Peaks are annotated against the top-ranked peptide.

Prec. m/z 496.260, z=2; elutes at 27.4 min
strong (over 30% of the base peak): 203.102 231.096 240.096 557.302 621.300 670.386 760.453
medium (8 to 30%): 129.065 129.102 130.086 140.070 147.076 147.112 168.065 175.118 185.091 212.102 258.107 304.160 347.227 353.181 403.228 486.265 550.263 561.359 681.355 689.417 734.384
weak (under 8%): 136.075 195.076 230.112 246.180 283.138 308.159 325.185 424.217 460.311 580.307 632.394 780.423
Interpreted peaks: 147.11 y1 +K; 246.18 y2 +V; 580.31 y5 +GNY; 681.36 y6 +T; 780.42 y7 +V; 212.10 b2 +NP; 129.10 y1-H2O; 130.09 y1-NH3; 195.08 b2-NH3; 136.08 imm. Y
Proposed peptides:
1. NPVTGNYVK, high
Modified residues: none; Elemental formula: C44H70N12O14; Share of listed intensity explained: 13%; Bond coverage: 5 of 8; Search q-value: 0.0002; Protein: 5'-AMP-activated protein kinase catalytic subunit alpha-2 (Prkaa2, Q8BRK8); Position in protein: 444-452; Species: Mus musculus; Observed mass: 990.505 Da; Order not shown by the fragments: N1-P2, G5-Y7
Likely interfering peptide: TEAGATLTVK, 2+, precursor 495.78. Ions: 231.10 b2; 347.23 y3; 460.31 y4; 561.36 y5; 632.39 y6; 689.42 y7; 760.45 y8

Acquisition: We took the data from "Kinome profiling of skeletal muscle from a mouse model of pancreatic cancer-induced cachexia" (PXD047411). Source organism: Mus musculus. Experimental condition: strain: C57BL/6J; material: quadriceps muscle; extract: multiplexed kinase inhibitor bead enrichment. Protease: trypsin. Which instrument and fragmentation? Q Exactive HF and HCD.